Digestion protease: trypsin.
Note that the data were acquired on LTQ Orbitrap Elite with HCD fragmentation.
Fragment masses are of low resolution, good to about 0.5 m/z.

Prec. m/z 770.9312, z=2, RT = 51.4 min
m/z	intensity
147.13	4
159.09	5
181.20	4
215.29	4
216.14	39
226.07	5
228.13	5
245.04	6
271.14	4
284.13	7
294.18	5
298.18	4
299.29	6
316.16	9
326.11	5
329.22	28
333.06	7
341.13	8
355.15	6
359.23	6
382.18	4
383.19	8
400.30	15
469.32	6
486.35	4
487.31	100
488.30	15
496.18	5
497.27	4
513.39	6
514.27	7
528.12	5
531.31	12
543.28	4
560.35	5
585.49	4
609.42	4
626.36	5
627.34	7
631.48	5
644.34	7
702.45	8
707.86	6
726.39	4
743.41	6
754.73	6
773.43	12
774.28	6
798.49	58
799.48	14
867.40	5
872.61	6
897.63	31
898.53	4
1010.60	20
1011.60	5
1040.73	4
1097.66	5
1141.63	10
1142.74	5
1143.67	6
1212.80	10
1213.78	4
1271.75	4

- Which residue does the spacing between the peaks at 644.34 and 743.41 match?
  Peak-to-peak difference 99.07; matches valine (V), residue mass 99.07.

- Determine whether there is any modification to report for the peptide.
  No, none.

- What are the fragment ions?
  y1 = 147.13, Imm-W = 159.09, b2 = 216.14, y2-NH3 = 316.16, b3 = 329.22, b4-H2O = 382.18, b4-NH3 = 383.19, b4 = 400.30, y4-H2O = 469.32, y4 = 487.31, y4 isotope = 488.30, b5-H2O = 513.39, b5-NH3 = 514.27, b5 = 531.31, b6-H2O = 626.36, b6-NH3 = 627.34, b6 = 644.34, b7-NH3 = 726.39, b7 = 743.41, y7 = 798.49, y7 isotope = 799.48, y8 = 897.63, y8 isotope = 898.53, y9 = 1010.60, y9 isotope = 1011.60, y10 = 1141.63, y10 isotope = 1142.74, y11 = 1212.80, y11 isotope = 1213.78

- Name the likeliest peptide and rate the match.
  TNLAMLVPTIPGWK (99%)

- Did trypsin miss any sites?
  The peptide contains none.

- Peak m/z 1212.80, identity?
  The peak at m/z 1212.80 is assigned to y11, which represents the last 11 residues (AMLVPTIPGWK), charge 1+.